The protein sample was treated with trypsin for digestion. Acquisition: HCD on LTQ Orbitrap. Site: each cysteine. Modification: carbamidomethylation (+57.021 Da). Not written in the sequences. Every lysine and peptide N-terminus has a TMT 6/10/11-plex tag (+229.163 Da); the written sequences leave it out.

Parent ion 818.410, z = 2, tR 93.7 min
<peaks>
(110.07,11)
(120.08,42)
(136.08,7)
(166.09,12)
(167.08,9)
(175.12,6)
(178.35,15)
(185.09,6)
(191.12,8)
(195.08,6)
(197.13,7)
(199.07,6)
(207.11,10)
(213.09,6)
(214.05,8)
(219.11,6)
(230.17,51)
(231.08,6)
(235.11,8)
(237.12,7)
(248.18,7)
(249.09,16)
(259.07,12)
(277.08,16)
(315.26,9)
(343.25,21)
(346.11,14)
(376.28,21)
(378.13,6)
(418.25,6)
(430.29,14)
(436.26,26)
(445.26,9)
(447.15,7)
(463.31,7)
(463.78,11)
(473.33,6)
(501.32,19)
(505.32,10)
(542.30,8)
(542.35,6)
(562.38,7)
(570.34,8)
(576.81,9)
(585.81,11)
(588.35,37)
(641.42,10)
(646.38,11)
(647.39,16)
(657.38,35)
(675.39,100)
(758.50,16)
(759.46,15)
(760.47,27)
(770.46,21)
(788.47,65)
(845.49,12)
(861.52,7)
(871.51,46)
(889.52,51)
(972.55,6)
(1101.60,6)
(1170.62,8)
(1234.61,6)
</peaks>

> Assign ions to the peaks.
166.09 [y(1)], 237.12 [y(2)], 343.25 [b(1)], 430.29 [b(2)], 501.32 [b(3)], 588.35 [b(4)], 675.39 [b(5)], 788.47 [b(6)], 889.52 [b(7)], 219.11 [y(2)-H2O], 570.34 [b(4)-H2O], 657.38 [b(5)-H2O], 770.46 [b(6)-H2O], 871.51 [b(7)-H2O], 972.55 [b(8)-CH4SO], 1101.60 [b(9)-CH4SO], 1234.61 [b(10)-H2O], 315.26 [a(1)], 473.33 [a(3)], 647.39 [a(5)], 760.47 [a(6)], 861.52 [a(7)], 207.11 [internal-SF-CO], 231.08 [internal-TM(+15.99)-H2O], 235.11 [internal-SF], 249.09 [internal-TM(+15.99)], 259.07 [internal-M(+15.99)E-H2O], 277.08 [internal-M(+15.99)E], 378.13 [internal-TM(+15.99)E], 120.08 [F immonium], 230.17 [whole tag]

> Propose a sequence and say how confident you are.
{"LSASSLTM(+15.99)ESFAF": "99%"}

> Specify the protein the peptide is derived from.
Heterogeneous nuclear ribonucleoprotein U (HNRNPU, Q00839, Homo sapiens), residues 306 to 318; it is shared, with other genes numbering 1.

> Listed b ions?
b1, b2, b3, b4, b5, b6 and b7.

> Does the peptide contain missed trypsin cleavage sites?
Count: 0.

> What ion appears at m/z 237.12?
That's y(2) at m/z 237.12, in other words the last 2 residues (AF), charge 1+.